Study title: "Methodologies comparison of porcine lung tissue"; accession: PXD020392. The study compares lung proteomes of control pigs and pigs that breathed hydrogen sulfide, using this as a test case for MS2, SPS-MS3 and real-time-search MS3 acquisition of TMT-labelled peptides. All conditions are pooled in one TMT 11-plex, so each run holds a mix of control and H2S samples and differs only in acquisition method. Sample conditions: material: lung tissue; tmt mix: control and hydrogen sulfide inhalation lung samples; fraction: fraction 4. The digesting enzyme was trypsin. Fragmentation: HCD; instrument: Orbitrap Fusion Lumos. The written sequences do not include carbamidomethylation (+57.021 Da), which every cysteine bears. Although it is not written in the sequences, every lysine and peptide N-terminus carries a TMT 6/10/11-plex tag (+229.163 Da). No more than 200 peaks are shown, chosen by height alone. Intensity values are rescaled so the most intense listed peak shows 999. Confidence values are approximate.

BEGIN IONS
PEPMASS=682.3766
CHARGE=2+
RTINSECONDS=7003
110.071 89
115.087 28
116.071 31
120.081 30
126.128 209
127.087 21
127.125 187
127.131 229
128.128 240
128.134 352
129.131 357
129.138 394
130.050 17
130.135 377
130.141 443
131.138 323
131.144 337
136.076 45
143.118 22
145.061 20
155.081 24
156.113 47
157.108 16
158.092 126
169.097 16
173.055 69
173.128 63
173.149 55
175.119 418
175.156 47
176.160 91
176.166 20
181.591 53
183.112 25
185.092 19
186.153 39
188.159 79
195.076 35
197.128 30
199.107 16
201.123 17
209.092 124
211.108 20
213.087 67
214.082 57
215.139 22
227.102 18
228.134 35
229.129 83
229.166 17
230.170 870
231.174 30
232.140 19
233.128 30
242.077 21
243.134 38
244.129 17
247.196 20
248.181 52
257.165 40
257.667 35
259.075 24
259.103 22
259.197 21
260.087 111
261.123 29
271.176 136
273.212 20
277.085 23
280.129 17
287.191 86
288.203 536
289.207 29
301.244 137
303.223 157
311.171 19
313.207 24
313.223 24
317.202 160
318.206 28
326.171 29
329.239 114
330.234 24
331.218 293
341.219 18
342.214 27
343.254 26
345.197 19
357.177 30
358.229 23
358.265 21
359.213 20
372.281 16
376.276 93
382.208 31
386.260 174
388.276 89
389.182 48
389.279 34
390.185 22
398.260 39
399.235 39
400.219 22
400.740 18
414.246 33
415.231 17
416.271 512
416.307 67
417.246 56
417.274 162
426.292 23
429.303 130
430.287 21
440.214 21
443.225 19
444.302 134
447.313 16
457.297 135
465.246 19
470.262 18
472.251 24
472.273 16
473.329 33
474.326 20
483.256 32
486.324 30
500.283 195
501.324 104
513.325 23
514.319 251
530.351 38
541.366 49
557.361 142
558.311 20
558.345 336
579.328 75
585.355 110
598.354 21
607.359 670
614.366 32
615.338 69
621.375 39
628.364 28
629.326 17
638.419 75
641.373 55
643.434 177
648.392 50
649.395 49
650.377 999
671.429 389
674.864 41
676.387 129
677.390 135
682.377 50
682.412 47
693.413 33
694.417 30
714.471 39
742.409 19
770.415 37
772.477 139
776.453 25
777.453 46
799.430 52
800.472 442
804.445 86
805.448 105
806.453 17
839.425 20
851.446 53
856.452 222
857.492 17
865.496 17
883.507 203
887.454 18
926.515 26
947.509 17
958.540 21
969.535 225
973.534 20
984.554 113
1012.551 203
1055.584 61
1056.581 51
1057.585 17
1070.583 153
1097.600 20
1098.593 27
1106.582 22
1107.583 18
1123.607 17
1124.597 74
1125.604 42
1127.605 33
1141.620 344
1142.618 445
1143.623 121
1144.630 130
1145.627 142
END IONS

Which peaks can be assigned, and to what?
reporter ion (126.13), reporter ion (127.13), reporter ion (127.13), reporter ion (128.13), reporter ion (128.13), reporter ion (129.13), reporter ion (129.14), reporter ion (130.14), reporter ion (130.14), reporter ion (131.14), reporter ion (131.14), y1-H2O (157.11), y1-NH3 (158.09), y1 (175.12), int(LGG) (228.13), tag ion (230.17), tag ion isotope (231.17), y2-NH3 (271.18), y2 (288.20), y2 isotope (289.21), a1 (303.22), b1 (331.22), int(LGGL) (341.22), int(GGLE) (357.18), y3-H2O (399.24), y3-NH3 (400.22), a2 (416.31), y3 (417.25), b2-H2O (426.29), b2 (444.30), a3 (473.33), y4-CH4SO (500.28), b3 (501.32), a4 (530.35), b4 (558.35), y5-CH4SO (629.33), a5 (643.43), prec-CH4SO^2+ (650.38), b5 (671.43), prec^2+ (682.38), y6-CH4SO (742.41), a6 (772.48), y7-CH4SO (799.43), b6 (800.47), y8-CH4SO (856.45), b7-CH4SO (883.51), b7 (947.51), y9-CH4SO (969.54), b8-CH4SO (1012.55)

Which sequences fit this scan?
TLGGLEM[Oxidation]ELR [secure]

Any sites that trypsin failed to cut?
None.

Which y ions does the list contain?
y1, y2 and y3.

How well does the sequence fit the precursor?
+0.5 ppm, based on a calculated m/z of 682.3763.

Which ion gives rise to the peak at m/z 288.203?
m/z 288.203 corresponds to y2, i.e. the last 2 residues (LR), charge 1+.